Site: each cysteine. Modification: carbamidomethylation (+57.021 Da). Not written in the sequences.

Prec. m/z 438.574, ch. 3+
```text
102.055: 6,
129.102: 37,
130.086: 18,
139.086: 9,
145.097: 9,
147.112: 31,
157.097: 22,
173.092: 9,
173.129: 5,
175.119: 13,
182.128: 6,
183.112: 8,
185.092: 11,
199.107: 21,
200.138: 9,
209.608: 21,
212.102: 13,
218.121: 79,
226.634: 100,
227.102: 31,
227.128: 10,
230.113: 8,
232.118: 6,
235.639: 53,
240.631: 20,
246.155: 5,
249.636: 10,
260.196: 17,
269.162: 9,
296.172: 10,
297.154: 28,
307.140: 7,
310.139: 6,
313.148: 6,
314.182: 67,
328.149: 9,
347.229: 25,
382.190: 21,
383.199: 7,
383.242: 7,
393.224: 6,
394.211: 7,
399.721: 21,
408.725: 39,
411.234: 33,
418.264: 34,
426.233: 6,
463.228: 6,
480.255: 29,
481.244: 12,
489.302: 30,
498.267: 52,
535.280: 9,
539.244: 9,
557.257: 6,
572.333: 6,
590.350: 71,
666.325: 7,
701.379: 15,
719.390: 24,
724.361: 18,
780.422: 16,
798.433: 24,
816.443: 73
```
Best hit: KANPSPETAASLK
Probability: 0.99
Could also be: none
Mods: none
Share of listed intensity explained: 70%
Bond coverage: 11 of 12
Source protein: 26S proteasome regulatory subunit RPN7 (AXG93_2018s1130, A0A176WFP0)
Protein positions: 26-38
Labelled peaks: 102.055 Imm-E; 129.102 y1-H2O; 130.086 y1-NH3; 145.097 int(TA-CO); 147.112 y1; 157.097 int(PS-CO); 173.092 int(TA); 182.128 b2-H2O; 183.112 b2-NH3; 185.092 int(PS); 199.107 int(PE-CO); 200.138 b2; 212.102 int(NP); 227.102 int(PE); 230.113 int(AAS); 240.631 b5-H2O++; 249.636 b5++; 260.196 y2; 296.172 b3-H2O; 297.154 b3-NH3; 310.139 int(PET-H2O); 314.182 b3; 328.149 int(PET); 347.229 y3; 383.242 a4; 393.224 b4-H2O; 394.211 b4-NH3; 399.721 y8-H2O++; 408.725 y8++; 411.234 b4; 418.264 y4; 480.255 b5-H2O; 481.244 b5-NH3; 489.302 y5; 498.267 b5; 557.257 int(PETAAS); 572.333 y6-H2O; 590.350 y6; 701.379 y7-H2O; 719.390 y7; 724.361 b7; 798.433 y8-H2O; 816.443 y8

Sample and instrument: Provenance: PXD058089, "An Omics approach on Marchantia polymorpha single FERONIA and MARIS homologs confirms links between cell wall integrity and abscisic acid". Taxonomy: Marchantia polymorpha. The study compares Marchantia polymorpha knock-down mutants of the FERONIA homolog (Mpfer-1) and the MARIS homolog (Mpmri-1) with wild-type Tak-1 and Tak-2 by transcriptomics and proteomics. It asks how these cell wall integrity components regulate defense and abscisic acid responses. Sample conditions: run type: fraction series; material: thallus with rhizoids; pooled conditions: Tak-1, Tak-2, Mpfer-1, Mpmri-1; extract: strong cation exchange fractionation; fraction: SCX fraction 7. Digestion was done with trypsin. Peptides were fragmented with HCD and the spectra were recorded on Q Exactive Plus.